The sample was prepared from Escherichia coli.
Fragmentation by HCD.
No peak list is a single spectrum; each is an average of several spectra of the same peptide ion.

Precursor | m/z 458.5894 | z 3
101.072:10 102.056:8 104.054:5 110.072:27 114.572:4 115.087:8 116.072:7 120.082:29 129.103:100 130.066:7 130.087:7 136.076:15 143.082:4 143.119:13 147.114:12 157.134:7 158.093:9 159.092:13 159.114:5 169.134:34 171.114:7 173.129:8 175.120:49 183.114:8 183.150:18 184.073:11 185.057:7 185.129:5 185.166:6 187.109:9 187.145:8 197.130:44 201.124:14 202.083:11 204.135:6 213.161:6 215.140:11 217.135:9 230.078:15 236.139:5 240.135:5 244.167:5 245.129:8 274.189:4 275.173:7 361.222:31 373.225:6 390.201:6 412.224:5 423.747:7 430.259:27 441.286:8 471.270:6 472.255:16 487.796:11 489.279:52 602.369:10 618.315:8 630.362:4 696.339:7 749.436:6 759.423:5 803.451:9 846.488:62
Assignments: [(101.072, "Q immonium"), (120.082, "F immonium"), (158.093, "y1-NH3"), (175.120, "y1"), (202.083, "a2"), (230.078, "b2"), (236.139, "y4-H2O++"), (274.189, "y2"), (361.222, "y3"), (373.225, "internal KPF"), (423.747, "y7++"), (471.270, "y4-H2O"), (472.255, "y4-NH3"), (487.796, "y8++"), (489.279, "y4"), (602.369, "y5"), (630.362, "y11++"), (749.436, "y6"), (846.488, "y7")]
Sequence: NDGIKPFIQSVR, 99%
PTMs: none | Molecular formula: C61H100N18O18 | Calculated mass: 1372.7463 Da | Intensity explained: 38% | Backbone bonds with an ion: 10 of 11 | Protein match: Lipid A biosynthesis myristoyltransferase (lpxM, P24205) | Location: 188-199 | Organism: Escherichia coli